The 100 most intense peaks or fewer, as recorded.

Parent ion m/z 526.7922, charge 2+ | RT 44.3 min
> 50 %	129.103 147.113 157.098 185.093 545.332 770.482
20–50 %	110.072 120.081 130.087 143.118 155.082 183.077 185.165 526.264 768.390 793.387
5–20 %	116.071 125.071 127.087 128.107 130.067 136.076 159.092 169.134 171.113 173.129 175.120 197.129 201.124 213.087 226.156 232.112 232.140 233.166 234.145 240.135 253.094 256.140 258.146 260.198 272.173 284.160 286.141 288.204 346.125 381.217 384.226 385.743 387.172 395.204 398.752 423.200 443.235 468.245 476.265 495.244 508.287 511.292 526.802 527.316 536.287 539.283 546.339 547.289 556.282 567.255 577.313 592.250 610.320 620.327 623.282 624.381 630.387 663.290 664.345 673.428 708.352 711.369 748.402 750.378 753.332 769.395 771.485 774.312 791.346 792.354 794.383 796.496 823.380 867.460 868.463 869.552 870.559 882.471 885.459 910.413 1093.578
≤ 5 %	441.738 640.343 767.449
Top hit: GLDHIQEIK
Estimated confidence: 0.99
Molecular formula: C46H77N13O15
Monoisotopic mass: 1051.5662 Da
Bonds covered: 7 of 8
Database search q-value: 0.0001
Neutral mass: 1051.570 Da
Order not fixed by the main ion series: G1-L2
Fragment annotation:
147.113,y1
260.198,y2
630.387,y5
767.449,y6
384.226,y6^2
882.471,y7
441.738,y7^2
171.113,b2
286.141,b3
423.200,b4
536.287,b5
664.345,b6
793.387,b7
129.103,y1-H2O
130.087,y1-NH3
143.118,a2
258.146,a3
395.204,a4
508.287,a5
110.072,H immonium

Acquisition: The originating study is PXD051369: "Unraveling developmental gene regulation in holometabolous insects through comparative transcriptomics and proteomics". The sample was obtained from Bombyx mori. Experimental condition: material: whole animal; time: pupa, day 3 post-pupation; stage: pupa. Digestion enzyme: trypsin. Acquired on Orbitrap Exploris 480 with HCD.